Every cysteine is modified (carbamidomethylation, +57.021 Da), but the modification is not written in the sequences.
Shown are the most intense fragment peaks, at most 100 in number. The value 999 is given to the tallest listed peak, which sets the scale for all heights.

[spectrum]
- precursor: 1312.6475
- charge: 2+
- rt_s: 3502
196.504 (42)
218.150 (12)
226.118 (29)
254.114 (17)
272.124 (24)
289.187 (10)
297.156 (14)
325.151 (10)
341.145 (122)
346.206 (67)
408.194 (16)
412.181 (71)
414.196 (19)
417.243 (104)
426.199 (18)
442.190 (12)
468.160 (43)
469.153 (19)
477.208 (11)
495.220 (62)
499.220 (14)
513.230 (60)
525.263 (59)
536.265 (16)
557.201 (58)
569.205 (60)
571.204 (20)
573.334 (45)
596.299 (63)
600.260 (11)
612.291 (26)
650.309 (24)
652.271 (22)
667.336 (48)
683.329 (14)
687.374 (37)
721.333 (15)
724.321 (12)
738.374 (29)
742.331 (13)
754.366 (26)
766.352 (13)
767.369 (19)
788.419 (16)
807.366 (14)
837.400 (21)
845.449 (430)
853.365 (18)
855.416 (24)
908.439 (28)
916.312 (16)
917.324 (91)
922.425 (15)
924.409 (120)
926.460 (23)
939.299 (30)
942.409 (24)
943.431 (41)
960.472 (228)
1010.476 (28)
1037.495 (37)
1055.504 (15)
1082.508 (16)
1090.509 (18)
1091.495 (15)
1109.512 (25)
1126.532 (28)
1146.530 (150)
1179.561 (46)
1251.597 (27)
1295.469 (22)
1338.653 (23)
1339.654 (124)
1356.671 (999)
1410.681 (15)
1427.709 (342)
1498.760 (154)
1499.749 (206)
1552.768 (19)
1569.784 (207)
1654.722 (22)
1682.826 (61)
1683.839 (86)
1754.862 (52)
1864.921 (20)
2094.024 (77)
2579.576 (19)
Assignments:
218.150: y2
289.187: y3
346.206: y4
417.243: y5
573.334: y7
687.374: y8
788.419: y9
845.449: y10
960.472: y11
1146.530: y13
1356.671: y15
1427.709: y16
1498.760: y17
1569.784: y18
2094.024: y23
272.124: b3
942.409: b10
1055.504: b11
1126.532: b12
943.431: y11-NH3
1338.653: y15-H2O
1339.654: y15-NH3
1410.681: y16-NH3
1552.768: y18-NH3
1864.921: y21-NH3
254.114: b3-H2O
325.151: b4-H2O
426.199: b5-H2O
513.230: b6-H2O
853.365: b9-H2O
924.409: b10-H2O
1037.495: b11-H2O
1109.512: b12-NH3
1179.561: b13-H2O
1251.597: b14-NH3
341.145: int. PDQ
412.181: int. PDQA
525.263: int. PDQAL
596.299: int. PDQALA
Shortlist:
#1 EAAATSPDQALAAAPLGEN[+0.9840]GTNGVAGAAK - near certain, 99%
Modified residues: deamidation on N19
Calculated mass: 2623.2726 Da
Matched intensity: 72%
Protein match: Uncharacterized protein (SMACR_08579, A0A8S8ZXX0)
Measured neutral mass: 2623.280 Da

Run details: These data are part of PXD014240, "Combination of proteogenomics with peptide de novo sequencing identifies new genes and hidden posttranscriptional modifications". organism=Sordaria macrospora. Conditions of this sample: strain: R19027 (wild type); genotype: wild type; genome: PRJNA391581; material: mycelium; time: 7 days; medium: BMM liquid medium; method: trypsin digestion, pH 8. The peptides come from proteins digested with trypsin.